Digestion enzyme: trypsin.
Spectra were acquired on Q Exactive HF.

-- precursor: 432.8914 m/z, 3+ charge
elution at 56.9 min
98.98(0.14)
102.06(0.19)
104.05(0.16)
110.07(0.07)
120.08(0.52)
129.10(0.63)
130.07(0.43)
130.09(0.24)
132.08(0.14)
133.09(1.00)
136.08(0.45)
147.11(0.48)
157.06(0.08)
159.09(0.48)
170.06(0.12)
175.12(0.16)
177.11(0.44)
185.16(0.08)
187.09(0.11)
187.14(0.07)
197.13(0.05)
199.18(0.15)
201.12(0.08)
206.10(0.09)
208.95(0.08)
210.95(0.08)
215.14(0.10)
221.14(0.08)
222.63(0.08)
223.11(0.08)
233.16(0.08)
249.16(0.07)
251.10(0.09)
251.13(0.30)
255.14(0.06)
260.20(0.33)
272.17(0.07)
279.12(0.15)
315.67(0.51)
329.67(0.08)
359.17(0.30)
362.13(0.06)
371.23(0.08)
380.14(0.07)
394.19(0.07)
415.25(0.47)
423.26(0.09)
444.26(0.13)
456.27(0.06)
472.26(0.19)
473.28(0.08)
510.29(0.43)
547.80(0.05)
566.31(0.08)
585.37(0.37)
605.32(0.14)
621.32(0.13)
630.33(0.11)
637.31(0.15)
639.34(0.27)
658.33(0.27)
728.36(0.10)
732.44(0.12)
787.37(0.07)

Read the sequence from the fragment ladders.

Precursor neutral mass is 1295.652 Da (m/z 432.8914, charge state 3+).

In the y series, reading runs from the C-terminus and begins at water plus a proton (19.018):
y1 147.11: +128.09 = K
y2 260.20: +113.09 = L/I
y3 423.26: +163.06 = Y
y4 510.29: +87.03 = S
y5 639.34: +129.05 = E
Subtract the last y ion from the whole peptide (MH+): 657.32 = a gap, left open

b ladder, read from the N-terminal end, beginning with a proton (1.007):
b? 359.17: +358.16 = a gap, left open
b? 472.26: +113.09 = L/I
b? 658.33: +186.07 = W
b? 787.37: +129.04 = E

These steps get as far as [358.16 Da]LWESYLK, leaving the gaps open. Mass does not tell L from I, so L stands for either.

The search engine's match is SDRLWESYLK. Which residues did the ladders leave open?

SDR weighs 358.160, for the gap of 358.16.
Total: 1295.651 Da calculated, 1295.652 Da from the precursor.

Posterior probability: 99%
Ions assigned:
y(1)-H2O 129.10
y(1) 147.11
imm(W) 159.09
imm(Y) 136.08
y(4) 510.29
y(2) 260.20
b(3) 359.17
b(5) 658.33
y(5) 639.34
y(1)-NH3 130.09
imm(E) 102.06
b(4) 472.26
y(9)++ 605.32
y(5)-H2O 621.32
a(4) 444.26
a(5) 630.33
y(3) 423.26
b(5)++ 329.67
b(6) 787.37
int. ESY 380.14
b(6)++ 394.19
int. ESY-H2O 362.13
y(8)++ 547.80